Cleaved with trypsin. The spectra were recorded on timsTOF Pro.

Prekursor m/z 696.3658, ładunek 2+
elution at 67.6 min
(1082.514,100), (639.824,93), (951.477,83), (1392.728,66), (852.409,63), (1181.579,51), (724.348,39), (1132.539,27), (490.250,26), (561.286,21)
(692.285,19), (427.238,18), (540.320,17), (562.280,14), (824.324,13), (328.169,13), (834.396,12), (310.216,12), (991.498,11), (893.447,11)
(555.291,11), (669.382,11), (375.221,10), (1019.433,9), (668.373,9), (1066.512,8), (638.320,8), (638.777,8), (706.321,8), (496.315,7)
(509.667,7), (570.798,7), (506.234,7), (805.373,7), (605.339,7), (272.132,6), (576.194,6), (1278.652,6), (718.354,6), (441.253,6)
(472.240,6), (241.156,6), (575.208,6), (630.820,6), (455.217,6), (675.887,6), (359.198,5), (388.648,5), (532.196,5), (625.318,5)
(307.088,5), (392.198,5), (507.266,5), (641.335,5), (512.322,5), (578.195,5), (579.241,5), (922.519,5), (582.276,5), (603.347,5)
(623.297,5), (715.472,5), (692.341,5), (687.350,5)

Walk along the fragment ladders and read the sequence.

Charge 2+ and m/z 696.3658 put the neutral mass of the precursor at 1390.717 Da.

Here is the y series, read from the C-terminus and starting from water plus a proton (19.018):
y ion 375.221: +356.203 = an unresolved gap
y ion 490.250: +115.029 = D
y ion 561.286: +71.036 = A
y ion 724.348: +163.062 = Y
y ion 852.409: +128.061 = Q
y ion 951.477: +99.068 = V
y ion 1082.514: +131.037 = M
y ion 1181.579: +99.065 = V
MH+ exceeds the last y ion by 210.15, corresponding to a gap that may be L/I + P (this step gives no order)

b ions, from the N-terminus, starting at a proton (1.007):
b ion 310.216: +309.209 = an unresolved gap
b ion 441.253: +131.037 = M
b ion 540.320: +99.067 = V
b ion 668.373: +128.053 = Q
b ion 1132.539: +464.166 = an unresolved gap
Last b ion to whole peptide (MH+, less water): 241.17 = a gap that may be K + L/I (this step gives no order)

b 1132.539 plus y 375.221 differs from the neutral mass plus two protons by 115.03 = D

These singly charged ions give only part of the sequence: [210.15]VMVQYADD[241.17].

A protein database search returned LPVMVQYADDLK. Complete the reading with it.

LP accounts for the 210.15 gap (calc. 210.137).
LK accounts for the 241.17 gap (calc. 241.179).
Total: 1390.717 Da calculated, 1390.717 Da from the precursor.

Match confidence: 0.99
Interpreted peaks:
375.221	y3 +DLK
490.250	y4 +D
561.286	y5 +A
724.348	y6 +Y
852.409	y7 +Q
951.477	y8 +V
1082.514	y9 +M
1181.579	y10 +V
1278.652	y11 +P
639.824	y11 2+
310.216	b3 +LPV
441.253	b4 +M
540.320	b5 +V
668.373	b6 +Q
1132.539	b10
472.240	y4-H2O
834.396	y7-H2O
630.820	y11-H2O 2+
512.322	a5
687.350	precursor-H2O 2+
328.169	int PVM
427.238	int PVMV
555.291	int PVMVQ
718.354	int PVMVQY